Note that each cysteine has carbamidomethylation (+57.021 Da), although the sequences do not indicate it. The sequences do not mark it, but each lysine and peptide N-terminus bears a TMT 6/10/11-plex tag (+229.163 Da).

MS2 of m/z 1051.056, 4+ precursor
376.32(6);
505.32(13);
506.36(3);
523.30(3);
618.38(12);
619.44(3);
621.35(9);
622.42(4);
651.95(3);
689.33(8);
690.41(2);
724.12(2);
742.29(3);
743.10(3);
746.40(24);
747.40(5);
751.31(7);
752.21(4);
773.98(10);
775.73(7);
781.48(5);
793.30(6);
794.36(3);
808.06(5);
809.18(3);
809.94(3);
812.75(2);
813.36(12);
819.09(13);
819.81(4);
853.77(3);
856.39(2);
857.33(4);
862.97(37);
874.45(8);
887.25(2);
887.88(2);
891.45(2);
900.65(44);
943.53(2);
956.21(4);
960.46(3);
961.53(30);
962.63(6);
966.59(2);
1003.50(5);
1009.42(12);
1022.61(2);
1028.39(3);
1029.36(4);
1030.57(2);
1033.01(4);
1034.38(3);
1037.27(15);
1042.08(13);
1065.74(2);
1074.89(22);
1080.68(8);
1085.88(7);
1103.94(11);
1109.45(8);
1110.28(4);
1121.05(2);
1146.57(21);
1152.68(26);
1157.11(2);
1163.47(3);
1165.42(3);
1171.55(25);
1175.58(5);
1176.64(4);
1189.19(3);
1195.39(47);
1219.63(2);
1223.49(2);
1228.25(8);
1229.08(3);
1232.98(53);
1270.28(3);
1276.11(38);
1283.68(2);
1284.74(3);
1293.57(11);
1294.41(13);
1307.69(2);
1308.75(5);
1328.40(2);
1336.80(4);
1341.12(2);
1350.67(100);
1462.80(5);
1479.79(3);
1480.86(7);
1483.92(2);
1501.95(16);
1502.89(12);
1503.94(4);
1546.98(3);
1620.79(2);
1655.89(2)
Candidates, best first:
- VISHAISEHVEDAGVHSGDATLMLPTQTISQGAIEK selected as M+1 90%
Chemical formula: C176[13C]8H301N47[15N]2O60S | Intensity explained: 60% | Bond coverage: 13 of 35 | Measured neutral mass: 4200.195 Da (M+1 peak) | Order not shown by the fragments: V1-D12, A13-A20, T21-L22, P25-Q27, T28-I29
Peaks accounted for: 376.32 = y1 | 505.32 = y2 | 506.36 = y2 isotope | 618.38 = y3 | 619.44 = y3 isotope | 689.33 = y4 | 690.41 = y4 isotope | 746.40 = y5 | 747.40 = y5 isotope | 773.98 = b12++ | 819.09 = b22+++ | 862.97 = b23+++ | 874.45 = y6 | 900.65 = b24+++ | 943.53 = y7-H2O | 961.53 = y7 | 962.63 = y7 isotope | 1009.42 = b27+++ | 1121.05 = b20++ | 1171.55 = b21++ or b32+++ | 1195.39 = b33+++ | 1228.25 = b22++ | 1232.98 = b34+++ | 1276.11 = b35+++ | 1293.57 = b23++ | 1350.67 = b24++ | 1483.92 = y12-H2O | 1501.95 = y12 | 1502.89 = y12 isotope

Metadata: In terms of species, the sample is from Mus musculus. The sample: material: liver; strain: Collaborative Cross inbred strains (mixed); mixed: 10 Collaborative Cross mice of both sexes plus pooled reference channel. The protein sample was treated with trypsin for digestion. Instrument: Orbitrap Fusion Lumos (fragmentation by CID). Low-resolution MS/MS; allow 0.5 m/z on fragment masses.